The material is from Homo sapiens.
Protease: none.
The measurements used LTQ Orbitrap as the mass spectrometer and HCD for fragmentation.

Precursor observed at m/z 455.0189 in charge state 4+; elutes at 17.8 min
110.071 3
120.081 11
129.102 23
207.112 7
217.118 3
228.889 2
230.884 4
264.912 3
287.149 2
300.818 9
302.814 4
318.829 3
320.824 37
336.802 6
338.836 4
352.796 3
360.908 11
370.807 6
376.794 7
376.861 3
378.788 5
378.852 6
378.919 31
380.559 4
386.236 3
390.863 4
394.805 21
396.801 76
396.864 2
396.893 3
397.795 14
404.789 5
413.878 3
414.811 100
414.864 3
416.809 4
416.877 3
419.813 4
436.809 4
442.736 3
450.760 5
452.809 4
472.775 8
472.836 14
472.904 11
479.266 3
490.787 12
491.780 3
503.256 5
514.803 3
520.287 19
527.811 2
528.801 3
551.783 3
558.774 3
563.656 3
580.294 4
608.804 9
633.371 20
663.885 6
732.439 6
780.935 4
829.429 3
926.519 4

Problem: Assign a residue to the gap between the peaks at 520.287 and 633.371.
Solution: The observed gap, 113.084, agrees with the residue mass of leucine or isoleucine (L/I), 113.084.

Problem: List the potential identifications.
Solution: KKSFSGKKGHVLFRPT 99%

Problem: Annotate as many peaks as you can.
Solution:
mz,ion
217.118,y2 +PT
520.287,y4 +FR
633.371,y5 +L
732.439,y6 +V
926.519,y8 +GH
527.811,y9^2 +K
663.885,y12^2 +SGK
780.935,y14^2 +SF
563.656,y15^3 +K
129.102,b2^2 +KK
503.256,y4-NH3
450.760,p-NH3^4
110.071,immonium H
120.081,immonium F

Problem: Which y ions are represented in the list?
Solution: y2, y4, y5, y6, y8, y9, y12, y14 and y15.

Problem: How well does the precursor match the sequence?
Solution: The theoretical value, m/z 455.0191, yields a relative error of -0.4 ppm.